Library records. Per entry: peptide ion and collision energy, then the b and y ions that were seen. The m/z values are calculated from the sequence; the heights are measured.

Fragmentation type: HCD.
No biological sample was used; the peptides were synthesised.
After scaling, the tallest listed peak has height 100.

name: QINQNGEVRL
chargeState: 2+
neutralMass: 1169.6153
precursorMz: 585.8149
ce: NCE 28
peaks:
  132.102: 3  # y1
  242.150: 15  # b2
  288.203: 20  # y2
  356.193: 11  # b3
  387.271: 23  # y3
  408.222: 4  # y7++
  465.244: 8  # y8++
  484.251: 2  # b4
  516.314: 5  # y4
  520.268: 22  # b9++
  573.336: 38  # y5
  598.294: 2  # b5
  687.378: 44  # y6
  815.437: 22  # y7
  929.480: 100  # y8
  1042.564: 5  # y9

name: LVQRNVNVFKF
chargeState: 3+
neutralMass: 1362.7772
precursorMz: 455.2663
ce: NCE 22
peaks:
  166.086: 6  # y1
  213.160: 13  # b2
  294.181: 6  # y2
  306.185: 4  # b5++
  355.719: 4  # b6++
  412.741: 4  # b7++
  441.250: 8  # y3
  512.290: 6  # y8++
  540.318: 6  # y4
  576.320: 100  # y9++
  611.362: 6  # b5
  625.854: 30  # y10++
  654.361: 13  # y5
  710.431: 2  # b6
  824.474: 4  # b7

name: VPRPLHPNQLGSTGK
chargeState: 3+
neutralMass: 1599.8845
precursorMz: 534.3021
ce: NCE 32
peaks:
  147.113: 9  # y1
  204.134: 12  # y2
  305.182: 6  # y3
  350.716: 13  # b6++
  353.230: 4  # b3
  392.214: 3  # y4
  449.235: 17  # y5
  451.241: 72  # y9++
  456.264: 10  # b8++
  520.293: 16  # b9++
  562.320: 13  # y6
  563.366: 17  # b5
  576.835: 6  # b10++
  605.346: 9  # b11++
  624.838: 3  # y12++
  648.862: 4  # b12++
  690.378: 16  # y7
  699.386: 3  # b13++
  700.425: 100  # b6
  727.897: 4  # b14++
  751.415: 10  # y14++
  804.421: 17  # y8
  901.474: 17  # y9

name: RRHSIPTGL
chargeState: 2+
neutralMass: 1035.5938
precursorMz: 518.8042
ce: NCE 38
peaks:
  132.102: 12  # y1
  189.123: 16  # y2
  269.154: 27  # b4++
  290.171: 30  # y3
  313.210: 16  # b2
  325.696: 21  # b5++
  374.222: 15  # b6++
  387.224: 100  # y4
  424.746: 12  # b7++
  440.754: 4  # y8++
  450.268: 4  # b3
  453.257: 19  # b8++
  500.308: 6  # y5
  537.300: 6  # b4
  650.385: 19  # b5
  724.399: 4  # y7
  880.500: 4  # y8

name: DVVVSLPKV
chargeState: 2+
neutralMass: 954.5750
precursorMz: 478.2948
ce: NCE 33
peaks:
  215.103: 60  # b2
  246.181: 9  # y2
  314.171: 18  # b3
  343.234: 100  # y3
  456.318: 9  # y4
  543.350: 32  # y5
  642.419: 30  # y6
  741.487: 34  # y7

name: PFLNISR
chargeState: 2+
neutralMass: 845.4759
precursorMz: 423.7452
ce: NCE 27
peaks:
  175.119: 4  # y1
  245.128: 36  # b2
  262.151: 5  # y2
  358.213: 5  # b3
  375.235: 6  # y3
  472.255: 5  # b4
  489.278: 33  # y4
  585.340: 3  # b5
  602.362: 100  # y5
  749.430: 75  # y6

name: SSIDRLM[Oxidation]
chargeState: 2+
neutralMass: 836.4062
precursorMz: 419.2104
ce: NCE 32
peaks:
  166.053: 22  # y1
  175.071: 21  # b2
  279.137: 7  # y2
  332.178: 5  # y5++
  435.238: 15  # y3
  550.265: 100  # y4
  559.283: 7  # b5
  663.349: 75  # y5
  750.381: 15  # y6

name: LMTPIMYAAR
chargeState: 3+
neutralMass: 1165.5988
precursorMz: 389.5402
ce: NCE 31
peaks:
  159.100: 1  # y3++
  175.119: 34  # y1
  240.632: 3  # y4++
  245.132: 9  # b2
  246.156: 21  # y2
  317.193: 59  # y3
  346.180: 2  # b3
  443.232: 7  # b4
  480.257: 100  # y4
  556.316: 7  # b5
  611.297: 30  # y5
  724.381: 4  # y6

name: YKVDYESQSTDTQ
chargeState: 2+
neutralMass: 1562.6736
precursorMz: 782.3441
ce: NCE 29
peaks:
  147.076: 100  # y1
  248.124: 87  # y2
  292.166: 37  # b2
  363.151: 9  # y3
  391.234: 19  # b3
  464.199: 10  # y4
  506.261: 29  # b4
  550.748: 2  # b9++
  551.231: 14  # y5
  658.786: 7  # b11++
  669.324: 21  # b5
  679.289: 4  # y6
  700.812: 3  # y12++
  709.310: 14  # b12++
  766.321: 11  # y7
  798.367: 37  # b6
  885.399: 16  # b7
  895.364: 5  # y8
  1013.457: 32  # b8
  1100.490: 22  # b9
  1201.537: 13  # b10
  1272.523: 3  # y11
  1316.564: 46  # b11
  1400.618: 10  # y12
  1417.612: 25  # b12

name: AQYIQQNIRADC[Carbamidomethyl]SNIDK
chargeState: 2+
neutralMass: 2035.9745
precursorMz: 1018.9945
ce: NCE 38
peaks:
  147.113: 15  # y1
  200.103: 100  # b2
  262.140: 30  # y2
  363.166: 51  # b3
  375.224: 8  # y3
  476.250: 5  # b4
  489.267: 4  # y4
  576.299: 5  # y5
  604.309: 1  # b5
  732.367: 2  # b6
  736.329: 6  # y6
  781.373: 1  # y13++
  837.915: 3  # y14++
  919.447: 3  # y15++
  922.393: 2  # y8
  1078.495: 7  # y9
  1115.596: 4  # b9
  1191.579: 3  # y10
  1301.660: 14  # b11
  1305.622: 7  # y11
  1433.680: 7  # y12
  1548.722: 2  # b13
  1561.739: 5  # y13
  1662.765: 3  # b14

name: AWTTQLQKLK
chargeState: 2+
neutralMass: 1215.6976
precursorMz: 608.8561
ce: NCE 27
peaks:
  147.113: 18  # y1
  258.124: 73  # b2
  260.197: 13  # y2
  359.171: 14  # b3
  379.250: 1  # y6++
  388.292: 14  # y3
  429.774: 6  # y7++
  460.219: 1  # b4
  479.261: 1  # b8++
  480.298: 57  # y8++
  516.350: 14  # y4
  573.338: 32  # y9++
  588.278: 5  # b5
  629.434: 23  # y5
  701.362: 5  # b6
  757.493: 15  # y6
  829.420: 4  # b7
  858.541: 41  # y7
  957.515: 4  # b8
  959.588: 100  # y8
  1070.599: 14  # b9

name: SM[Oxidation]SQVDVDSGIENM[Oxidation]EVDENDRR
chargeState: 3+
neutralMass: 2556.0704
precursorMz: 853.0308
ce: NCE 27
peaks:
  166.114: 2  # y2++
  235.075: 38  # b2
  322.107: 11  # b3
  331.220: 7  # y2
  345.170: 3  # y5++
  450.165: 13  # b4
  549.234: 13  # b5
  664.261: 2  # b6
  689.333: 7  # y5
  796.852: 8  # y13++
  840.368: 41  # y14++
  897.882: 43  # y15++
  947.416: 29  # y16++
  1004.929: 100  # y17++
  1032.470: 43  # y8
  1054.464: 64  # y18++
  1118.493: 19  # y19++
  1135.494: 4  # b11
  1162.009: 99  # y20++